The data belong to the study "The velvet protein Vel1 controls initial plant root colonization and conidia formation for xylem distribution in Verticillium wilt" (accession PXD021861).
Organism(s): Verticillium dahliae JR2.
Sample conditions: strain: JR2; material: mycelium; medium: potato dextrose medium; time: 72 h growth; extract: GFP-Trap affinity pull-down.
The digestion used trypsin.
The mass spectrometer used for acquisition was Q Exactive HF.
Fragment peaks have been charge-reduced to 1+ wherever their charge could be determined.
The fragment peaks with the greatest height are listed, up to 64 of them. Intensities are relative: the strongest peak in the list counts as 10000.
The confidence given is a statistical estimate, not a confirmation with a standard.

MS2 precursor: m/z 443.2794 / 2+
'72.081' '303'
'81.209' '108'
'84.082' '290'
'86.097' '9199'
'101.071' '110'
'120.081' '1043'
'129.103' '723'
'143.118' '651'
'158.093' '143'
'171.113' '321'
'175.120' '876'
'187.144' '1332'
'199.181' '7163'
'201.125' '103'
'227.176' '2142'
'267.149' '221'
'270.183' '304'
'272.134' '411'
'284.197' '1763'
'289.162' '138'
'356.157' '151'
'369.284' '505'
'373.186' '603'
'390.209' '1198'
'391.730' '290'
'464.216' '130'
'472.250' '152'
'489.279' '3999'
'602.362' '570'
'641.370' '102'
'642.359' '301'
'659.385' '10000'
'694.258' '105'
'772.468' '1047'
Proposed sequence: LLGIVTNR
Assignment confidence: 0.99
Matched intensity: 89%
Bond coverage: 7 of 7
Source protein: Inosine-5'-monophosphate dehydrogenase (BJF96_g4353, A0A444S9X2)
Location: 169-176
Neutral mass: 884.544 Da
Residues whose order the peaks leave open: none
Labelled peaks: 175.120 = y1 +R, 289.162 = y2 +N, 390.209 = y3 +T, 489.279 = y4 +V, 602.362 = y5 +I, 659.385 = y6 +G, 772.468 = y7 +L, 227.176 = b2 +LL, 284.197 = b3 +G, 158.093 = y1-NH3, 272.134 = y2-NH3, 373.186 = y3-NH3, 472.250 = y4-NH3, 641.370 = y6-H2O, 642.359 = y6-NH3, 199.181 = a2, 143.118 = int. LG-CO, 171.113 = int. LG, 201.125 = int. VT, 270.183 = int. GIV, 72.081 = imm. V, 86.097 = imm. L/I